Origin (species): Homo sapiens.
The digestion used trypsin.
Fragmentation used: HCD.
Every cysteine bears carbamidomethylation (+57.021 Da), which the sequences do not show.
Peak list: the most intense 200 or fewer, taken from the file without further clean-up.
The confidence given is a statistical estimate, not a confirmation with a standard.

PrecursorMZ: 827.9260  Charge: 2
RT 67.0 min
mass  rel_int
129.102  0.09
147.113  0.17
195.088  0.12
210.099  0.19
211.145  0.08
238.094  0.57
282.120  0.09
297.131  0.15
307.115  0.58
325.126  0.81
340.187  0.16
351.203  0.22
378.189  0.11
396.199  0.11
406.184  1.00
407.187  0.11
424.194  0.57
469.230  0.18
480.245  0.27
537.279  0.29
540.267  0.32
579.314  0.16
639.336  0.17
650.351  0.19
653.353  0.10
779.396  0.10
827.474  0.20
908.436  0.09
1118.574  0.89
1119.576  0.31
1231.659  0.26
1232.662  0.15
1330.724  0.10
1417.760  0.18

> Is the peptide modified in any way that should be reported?
Yes. Present: carbamylation on the N-terminus.

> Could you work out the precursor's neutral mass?
1653.837 Da, from (m/z − 1.00728) × 2.

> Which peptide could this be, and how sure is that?
(+43.01)-GHSVLPLEEAVEGFK
Conf.: 99%
Alternatives: none

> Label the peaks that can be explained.
147.113  y1
351.203  y3
480.245  y4
579.314  y5
650.351  y6
779.396  y7
908.436  y8
1118.574  y10
1231.659  y11
1330.724  y12
1417.760  y13
238.094  b2
325.126  b3
424.194  b4
537.279  b5
129.102  y1-H2O
307.115  b3-H2O
406.184  b4-H2O
210.099  a2
297.131  a3
396.199  a4
211.145  internal LP
340.187  internal PLE
469.230  internal PLEE
540.267  internal PLEEA
639.336  internal PLEEAV
407.187  b4-H2O isotope
1119.576  y10 isotope
1232.662  y11 isotope

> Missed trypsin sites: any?
No missed sites.

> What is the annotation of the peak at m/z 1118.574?
At m/z 1118.574 the ion is y10, which denotes the last 10 residues (PLEEAVEGFK), charge 1+.